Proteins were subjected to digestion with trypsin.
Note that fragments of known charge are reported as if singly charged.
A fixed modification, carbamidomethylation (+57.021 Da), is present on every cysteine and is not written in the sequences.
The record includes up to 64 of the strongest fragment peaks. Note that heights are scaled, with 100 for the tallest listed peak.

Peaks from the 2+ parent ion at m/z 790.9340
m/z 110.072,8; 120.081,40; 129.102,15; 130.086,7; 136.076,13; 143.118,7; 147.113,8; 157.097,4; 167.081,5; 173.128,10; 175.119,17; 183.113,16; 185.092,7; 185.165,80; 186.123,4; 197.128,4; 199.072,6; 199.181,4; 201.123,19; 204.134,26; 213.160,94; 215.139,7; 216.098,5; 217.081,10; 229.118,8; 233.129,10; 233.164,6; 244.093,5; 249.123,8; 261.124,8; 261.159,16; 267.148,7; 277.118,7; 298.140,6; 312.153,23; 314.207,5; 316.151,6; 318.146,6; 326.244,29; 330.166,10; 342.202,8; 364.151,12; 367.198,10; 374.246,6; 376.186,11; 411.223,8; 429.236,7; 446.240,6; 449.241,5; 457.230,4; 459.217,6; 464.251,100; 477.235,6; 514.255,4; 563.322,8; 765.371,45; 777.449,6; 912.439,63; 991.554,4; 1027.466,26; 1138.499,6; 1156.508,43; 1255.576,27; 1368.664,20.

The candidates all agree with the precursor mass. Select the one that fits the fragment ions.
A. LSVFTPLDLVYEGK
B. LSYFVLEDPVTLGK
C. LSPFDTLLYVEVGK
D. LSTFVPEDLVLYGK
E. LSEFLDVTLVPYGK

E, LSEFLDVTLVPYGK.

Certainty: 99%
Marked peaks:
147.113,y1
204.134,y2
367.198,y3
464.251,y4
563.322,y5
777.449,y7
991.554,y9
201.123,b2
330.166,b3
477.235,b4
129.102,y1-H2O
130.086,y1-NH3
186.123,y2-H2O
446.240,y4-H2O
183.113,b2-H2O
312.153,b3-H2O
173.128,a2
449.241,a4
298.140,internal-DVT-H2O
314.207,internal-VTL
316.151,internal-DVT
318.146,internal-PYG
364.151,internal-SEF
376.186,internal-FLD
429.236,internal-LDVT
120.081,F immonium
136.076,Y immonium